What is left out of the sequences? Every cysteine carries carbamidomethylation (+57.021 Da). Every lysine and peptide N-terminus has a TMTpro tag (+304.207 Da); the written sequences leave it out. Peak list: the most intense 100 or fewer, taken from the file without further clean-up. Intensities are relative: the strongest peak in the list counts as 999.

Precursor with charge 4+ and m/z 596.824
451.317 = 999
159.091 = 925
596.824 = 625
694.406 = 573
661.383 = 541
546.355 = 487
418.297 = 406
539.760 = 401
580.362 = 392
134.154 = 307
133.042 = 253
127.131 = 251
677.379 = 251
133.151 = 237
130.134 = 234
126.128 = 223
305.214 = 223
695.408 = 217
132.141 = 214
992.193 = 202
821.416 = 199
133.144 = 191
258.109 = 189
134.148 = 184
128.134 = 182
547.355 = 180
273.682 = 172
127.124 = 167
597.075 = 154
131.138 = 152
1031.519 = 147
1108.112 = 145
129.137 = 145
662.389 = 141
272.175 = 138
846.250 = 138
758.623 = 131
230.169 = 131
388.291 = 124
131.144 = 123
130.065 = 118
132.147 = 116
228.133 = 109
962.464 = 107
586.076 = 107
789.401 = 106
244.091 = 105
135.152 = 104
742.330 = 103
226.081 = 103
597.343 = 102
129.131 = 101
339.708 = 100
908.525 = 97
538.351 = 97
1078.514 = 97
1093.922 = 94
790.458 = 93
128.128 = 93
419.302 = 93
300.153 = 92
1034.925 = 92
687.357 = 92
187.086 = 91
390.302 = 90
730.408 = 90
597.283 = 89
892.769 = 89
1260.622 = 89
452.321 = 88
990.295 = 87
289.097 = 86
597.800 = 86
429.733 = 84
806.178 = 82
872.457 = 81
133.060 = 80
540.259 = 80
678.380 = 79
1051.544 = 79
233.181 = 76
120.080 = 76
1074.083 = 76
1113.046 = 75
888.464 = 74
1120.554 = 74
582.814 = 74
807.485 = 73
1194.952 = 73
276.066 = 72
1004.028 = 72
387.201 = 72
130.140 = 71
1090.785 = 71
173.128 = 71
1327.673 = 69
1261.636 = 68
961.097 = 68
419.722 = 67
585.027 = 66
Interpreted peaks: 451.317 -> y1 +K | 580.362 -> y2 +E | 694.406 -> y3 +N | 807.485 -> y4 +I | 418.297 -> b1 +L | 546.355 -> b2 +Q | 661.383 -> b3 +D | 821.416 -> b4 +C | 1078.514 -> b6 +QE | 677.379 -> y3-17 | 790.458 -> y4-17 | 1260.622 -> b8-18 | 390.302 -> a1 | 596.824 -> precursor^4+ | 228.133 -> int. IN | 244.091 -> int. QD | 258.109 -> int. QE | 276.066 -> int. DC | 289.097 -> int. CQ | 387.201 -> int. SLW | 133.042 -> imm(C(cam)) | 159.091 -> imm(W) | 305.214 -> whole tag | 126.128 -> reporter ion | 127.124 -> reporter ion | 127.131 -> reporter ion | 128.128 -> reporter ion | 128.134 -> reporter ion | 129.131 -> reporter ion | 129.137 -> reporter ion | 130.134 -> reporter ion | 130.140 -> reporter ion | 131.138 -> reporter ion | 131.144 -> reporter ion | 132.141 -> reporter ion | 132.147 -> reporter ion | 133.144 -> reporter ion | 133.151 -> reporter ion | 134.148 -> reporter ion | 134.154 -> reporter ion | 135.152 -> reporter ion | 419.302 -> b1 13C | 452.321 -> y1 13C | 547.355 -> b2 13C | 597.075 -> precursor^4+ 13C | 662.389 -> b3 13C | 678.380 -> y3-17 13C | 695.408 -> y3 13C | 1261.636 -> b8-18 13C
Match: LQDCQELSLWINEK
Match probability: 99%
PTMs: only the fixed ones
Chemical formula: C93[13C]14H172N22[15N]4O32S
Calculated mass: 2383.2703 Da
Intensity explained: 68%
Bond coverage: 9 of 13
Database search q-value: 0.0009

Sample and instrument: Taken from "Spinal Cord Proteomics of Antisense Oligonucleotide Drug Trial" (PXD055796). The biological source of the sample is Homo sapiens. Conditions of this sample: run type: fraction series; material: spinal cord tissue; extract: high-pH reversed-phase peptide fraction; fraction: 86. Digest: trypsin. Which instrument and fragmentation? Orbitrap Astral and HCD.